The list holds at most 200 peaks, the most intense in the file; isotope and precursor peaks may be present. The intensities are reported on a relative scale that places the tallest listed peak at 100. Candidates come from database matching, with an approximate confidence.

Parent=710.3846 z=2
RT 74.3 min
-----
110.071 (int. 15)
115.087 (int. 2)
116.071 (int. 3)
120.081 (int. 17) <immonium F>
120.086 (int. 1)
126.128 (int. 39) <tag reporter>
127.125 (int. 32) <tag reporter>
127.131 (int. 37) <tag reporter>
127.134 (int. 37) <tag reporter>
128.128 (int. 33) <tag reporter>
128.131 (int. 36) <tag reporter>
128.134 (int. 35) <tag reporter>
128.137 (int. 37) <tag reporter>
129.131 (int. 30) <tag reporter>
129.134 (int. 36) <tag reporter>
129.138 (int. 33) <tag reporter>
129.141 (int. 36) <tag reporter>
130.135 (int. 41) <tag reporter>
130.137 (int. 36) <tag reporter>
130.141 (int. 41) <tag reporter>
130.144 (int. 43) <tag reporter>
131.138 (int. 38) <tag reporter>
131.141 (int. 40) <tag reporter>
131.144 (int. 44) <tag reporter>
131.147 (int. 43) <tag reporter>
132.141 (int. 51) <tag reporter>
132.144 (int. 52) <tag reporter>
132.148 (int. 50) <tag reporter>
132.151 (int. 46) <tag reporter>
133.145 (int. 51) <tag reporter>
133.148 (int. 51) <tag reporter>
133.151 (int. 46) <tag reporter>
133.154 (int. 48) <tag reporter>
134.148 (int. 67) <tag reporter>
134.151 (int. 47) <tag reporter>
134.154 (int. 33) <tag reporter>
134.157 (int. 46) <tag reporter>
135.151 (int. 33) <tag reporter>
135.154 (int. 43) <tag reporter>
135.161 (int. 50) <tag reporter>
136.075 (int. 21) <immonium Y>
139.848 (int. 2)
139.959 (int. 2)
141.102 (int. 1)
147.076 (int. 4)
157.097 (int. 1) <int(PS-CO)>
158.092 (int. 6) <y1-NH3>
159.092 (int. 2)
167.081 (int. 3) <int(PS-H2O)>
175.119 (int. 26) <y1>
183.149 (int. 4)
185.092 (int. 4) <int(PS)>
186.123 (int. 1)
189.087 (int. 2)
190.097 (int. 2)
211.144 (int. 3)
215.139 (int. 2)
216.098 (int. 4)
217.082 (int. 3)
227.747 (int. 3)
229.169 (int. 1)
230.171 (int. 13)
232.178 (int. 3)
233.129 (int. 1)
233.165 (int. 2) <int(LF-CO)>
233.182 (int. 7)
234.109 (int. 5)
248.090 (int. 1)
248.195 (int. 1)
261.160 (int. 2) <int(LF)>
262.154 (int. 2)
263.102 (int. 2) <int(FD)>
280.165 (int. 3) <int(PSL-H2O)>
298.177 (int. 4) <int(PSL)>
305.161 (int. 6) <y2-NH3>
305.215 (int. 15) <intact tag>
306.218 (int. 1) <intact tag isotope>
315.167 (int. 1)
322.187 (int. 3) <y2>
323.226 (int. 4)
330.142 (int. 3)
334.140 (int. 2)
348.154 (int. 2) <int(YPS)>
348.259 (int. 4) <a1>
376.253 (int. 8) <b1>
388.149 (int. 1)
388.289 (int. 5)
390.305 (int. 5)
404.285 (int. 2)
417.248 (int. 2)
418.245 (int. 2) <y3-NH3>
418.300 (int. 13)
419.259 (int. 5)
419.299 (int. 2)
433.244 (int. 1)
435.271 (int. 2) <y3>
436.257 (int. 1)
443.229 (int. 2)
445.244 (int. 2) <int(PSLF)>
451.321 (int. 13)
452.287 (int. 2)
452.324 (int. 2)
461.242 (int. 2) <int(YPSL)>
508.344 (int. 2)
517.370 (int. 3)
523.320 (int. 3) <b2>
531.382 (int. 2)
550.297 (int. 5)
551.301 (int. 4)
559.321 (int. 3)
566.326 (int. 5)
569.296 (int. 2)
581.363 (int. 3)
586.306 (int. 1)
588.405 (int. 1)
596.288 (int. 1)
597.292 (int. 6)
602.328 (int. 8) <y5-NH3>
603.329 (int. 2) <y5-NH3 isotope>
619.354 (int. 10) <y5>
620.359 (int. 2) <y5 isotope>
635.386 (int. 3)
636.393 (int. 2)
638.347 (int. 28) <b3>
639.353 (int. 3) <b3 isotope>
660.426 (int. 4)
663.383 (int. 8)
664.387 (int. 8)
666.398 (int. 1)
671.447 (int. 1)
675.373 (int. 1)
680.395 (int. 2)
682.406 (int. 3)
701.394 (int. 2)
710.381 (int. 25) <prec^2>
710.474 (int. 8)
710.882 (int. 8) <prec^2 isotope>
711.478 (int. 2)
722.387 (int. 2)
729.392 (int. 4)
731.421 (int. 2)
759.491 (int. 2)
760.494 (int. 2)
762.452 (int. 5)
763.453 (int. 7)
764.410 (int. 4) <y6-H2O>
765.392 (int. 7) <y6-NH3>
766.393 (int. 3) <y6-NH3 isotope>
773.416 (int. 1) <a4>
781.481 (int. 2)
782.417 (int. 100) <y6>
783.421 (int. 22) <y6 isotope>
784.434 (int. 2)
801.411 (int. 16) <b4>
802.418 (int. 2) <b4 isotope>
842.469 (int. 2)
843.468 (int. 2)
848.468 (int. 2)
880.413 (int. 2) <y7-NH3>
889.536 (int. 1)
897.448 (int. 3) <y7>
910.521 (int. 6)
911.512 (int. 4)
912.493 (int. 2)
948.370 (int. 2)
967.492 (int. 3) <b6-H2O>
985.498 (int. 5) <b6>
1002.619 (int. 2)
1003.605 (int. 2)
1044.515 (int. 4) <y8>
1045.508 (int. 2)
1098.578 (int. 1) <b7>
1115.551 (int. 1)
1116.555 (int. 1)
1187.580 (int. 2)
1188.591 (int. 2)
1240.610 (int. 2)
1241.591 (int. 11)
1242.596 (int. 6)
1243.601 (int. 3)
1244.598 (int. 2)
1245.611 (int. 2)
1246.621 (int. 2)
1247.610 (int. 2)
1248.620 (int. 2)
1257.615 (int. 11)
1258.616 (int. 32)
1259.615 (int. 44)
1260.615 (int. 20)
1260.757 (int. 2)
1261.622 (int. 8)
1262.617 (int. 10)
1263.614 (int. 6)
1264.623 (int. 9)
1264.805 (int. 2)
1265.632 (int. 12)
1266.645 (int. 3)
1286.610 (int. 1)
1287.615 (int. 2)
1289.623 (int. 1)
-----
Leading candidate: [TMTpro]-AFDYPSLFR (prob. 99%)
Error: +1.9 ppm
Cleavages seen: 7 of 8
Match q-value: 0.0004
Protein: Zinc finger protein 627 (ZNF627, Q7L945)
Location: 203-211
Organism: Homo sapiens
Neutral mass: 1418.755 Da
Order not fixed by the main ion series: P5-S6

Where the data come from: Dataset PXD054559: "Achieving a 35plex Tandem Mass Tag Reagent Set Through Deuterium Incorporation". Sample from Homo sapiens. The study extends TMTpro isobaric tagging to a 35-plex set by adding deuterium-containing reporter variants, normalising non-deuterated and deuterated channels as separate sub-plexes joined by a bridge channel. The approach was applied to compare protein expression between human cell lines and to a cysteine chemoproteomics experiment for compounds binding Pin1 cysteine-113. Cell lysis in 8 M urea/EPPS, reduction (TCEP), alkylation (iodoacetamide), chloroform-methanol precipitation, Lys-C/trypsin digestion, TMTpro/TMTproD labelling with bridge channel, pooling, Sep-Pak desalting; Orbitrap Exploris 480 / Eclipse LC-MS/MS. Experimental condition: material: cells. Protein digestion was performed with trypsin. Fragment ions were generated by HCD.